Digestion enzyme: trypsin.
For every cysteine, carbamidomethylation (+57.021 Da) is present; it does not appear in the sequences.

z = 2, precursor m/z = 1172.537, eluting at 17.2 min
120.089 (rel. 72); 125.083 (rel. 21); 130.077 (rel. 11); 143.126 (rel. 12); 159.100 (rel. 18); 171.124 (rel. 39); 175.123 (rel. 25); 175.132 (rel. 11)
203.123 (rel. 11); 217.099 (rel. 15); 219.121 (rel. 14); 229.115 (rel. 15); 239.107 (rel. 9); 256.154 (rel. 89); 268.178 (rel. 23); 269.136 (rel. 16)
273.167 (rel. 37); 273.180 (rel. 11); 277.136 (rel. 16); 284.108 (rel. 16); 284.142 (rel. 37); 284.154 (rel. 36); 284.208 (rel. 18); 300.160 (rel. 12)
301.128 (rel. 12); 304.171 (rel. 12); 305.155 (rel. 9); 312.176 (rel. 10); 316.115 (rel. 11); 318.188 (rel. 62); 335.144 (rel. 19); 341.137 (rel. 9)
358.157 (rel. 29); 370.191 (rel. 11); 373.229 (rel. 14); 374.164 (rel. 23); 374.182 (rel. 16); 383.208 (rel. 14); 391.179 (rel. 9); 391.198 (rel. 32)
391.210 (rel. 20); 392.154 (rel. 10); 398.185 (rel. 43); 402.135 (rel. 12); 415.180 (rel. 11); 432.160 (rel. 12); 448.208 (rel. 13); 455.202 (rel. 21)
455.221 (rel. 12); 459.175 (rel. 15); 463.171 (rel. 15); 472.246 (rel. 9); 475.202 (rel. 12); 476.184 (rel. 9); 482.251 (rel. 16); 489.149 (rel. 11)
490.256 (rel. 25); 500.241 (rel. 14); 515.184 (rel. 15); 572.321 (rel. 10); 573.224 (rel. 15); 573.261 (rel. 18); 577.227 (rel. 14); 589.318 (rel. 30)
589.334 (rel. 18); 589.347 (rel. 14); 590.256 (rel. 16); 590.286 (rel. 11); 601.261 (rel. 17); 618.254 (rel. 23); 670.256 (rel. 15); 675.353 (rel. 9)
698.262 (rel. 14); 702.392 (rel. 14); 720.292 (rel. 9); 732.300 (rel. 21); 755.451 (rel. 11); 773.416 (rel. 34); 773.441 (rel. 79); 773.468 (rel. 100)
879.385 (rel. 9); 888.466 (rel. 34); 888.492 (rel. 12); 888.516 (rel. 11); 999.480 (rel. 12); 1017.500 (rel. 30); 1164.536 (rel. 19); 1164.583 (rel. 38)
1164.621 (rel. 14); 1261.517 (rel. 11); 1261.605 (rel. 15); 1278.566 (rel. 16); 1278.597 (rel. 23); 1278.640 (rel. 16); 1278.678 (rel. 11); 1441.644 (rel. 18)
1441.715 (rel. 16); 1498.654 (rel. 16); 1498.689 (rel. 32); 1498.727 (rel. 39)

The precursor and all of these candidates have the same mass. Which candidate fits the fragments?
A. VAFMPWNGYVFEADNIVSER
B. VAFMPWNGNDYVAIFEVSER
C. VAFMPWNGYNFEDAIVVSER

C
Matched b and y ions stand at 10 for A, 8 for B and 14 for C.

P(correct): 0.99
Fragment matches: 175.123 is y_1+; 300.160 is b_3-H2O+; 304.171 is y_2+; 316.115 is internal EDA; 318.188 is b_3+; 358.157 is internal WNG; 374.164 is y_3-NH3+; 391.198 is y_3+; 392.154 is internal FED; 398.185 is internal PWN; 415.180 is internal MPW; 455.202 is internal PWNG; 472.246 is y_4-H2O+; 490.256 is y_4+; 572.321 is y_5-NH3+; 589.334 is y_5+; 702.392 is y_6+; 755.451 is y_7-H2O+; 773.441 is y_7+; 888.466 is y_8+; 999.480 is y_9-H2O+; 1017.500 is y_9+; 1164.583 is y_10+; 1261.605 is y_11-NH3+; 1278.640 is y_11+; 1441.715 is y_12+; 1498.727 is y_13+